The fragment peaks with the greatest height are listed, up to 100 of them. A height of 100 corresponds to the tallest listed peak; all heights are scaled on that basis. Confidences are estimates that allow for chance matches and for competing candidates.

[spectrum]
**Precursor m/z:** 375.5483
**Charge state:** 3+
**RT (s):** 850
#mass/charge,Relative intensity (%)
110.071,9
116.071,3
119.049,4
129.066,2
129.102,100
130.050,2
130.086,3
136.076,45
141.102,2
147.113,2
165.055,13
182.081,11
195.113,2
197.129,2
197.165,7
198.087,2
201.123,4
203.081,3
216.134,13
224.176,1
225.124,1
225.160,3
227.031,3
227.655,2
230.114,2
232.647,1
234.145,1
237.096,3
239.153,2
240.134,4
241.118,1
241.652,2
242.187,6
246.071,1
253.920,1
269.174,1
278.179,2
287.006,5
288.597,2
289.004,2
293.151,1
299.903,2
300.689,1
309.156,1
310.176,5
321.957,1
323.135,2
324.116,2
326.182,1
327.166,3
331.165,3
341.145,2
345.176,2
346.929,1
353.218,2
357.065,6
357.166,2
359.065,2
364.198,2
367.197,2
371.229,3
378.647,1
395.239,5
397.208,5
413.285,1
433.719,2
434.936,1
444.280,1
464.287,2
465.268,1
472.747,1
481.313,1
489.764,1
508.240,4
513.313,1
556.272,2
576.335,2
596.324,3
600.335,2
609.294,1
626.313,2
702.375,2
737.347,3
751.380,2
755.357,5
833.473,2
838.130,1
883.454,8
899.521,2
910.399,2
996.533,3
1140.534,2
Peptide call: KLKETQSKY (confident, 99%)
Modified residues: none
Theoretical neutral mass: 1123.6237 Da
Explained intensity: 29%
Backbone bonds with an ion: 8 of 8
Order not shown by the fragments: none
Interpreted peaks: 182.081: y1 +Y, 310.176: y2 +K, 397.208: y3 +S, 626.313: y5 +TQ, 755.357: y6 +E, 883.454: y7 +K, 996.533: y8 +L, 242.187: b2 +KL, 300.689: b5^2 +KET, 293.151: y2-17, 508.240: y4-17, 609.294: y5-17, 737.347: y6-18, 433.719: y7-17^2, 489.764: y8-18^2, 224.176: b2-18, 225.160: b2-17, 481.313: b4-18, 241.652: b4-17^2, 353.218: internal LKE-18, 371.229: internal LKE, 136.076: Imm-Y

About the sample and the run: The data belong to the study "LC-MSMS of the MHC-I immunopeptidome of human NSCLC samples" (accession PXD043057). Species sampled: Homo sapiens. No protease was used to prepare these peptides. Acquisition was done on orbitrap.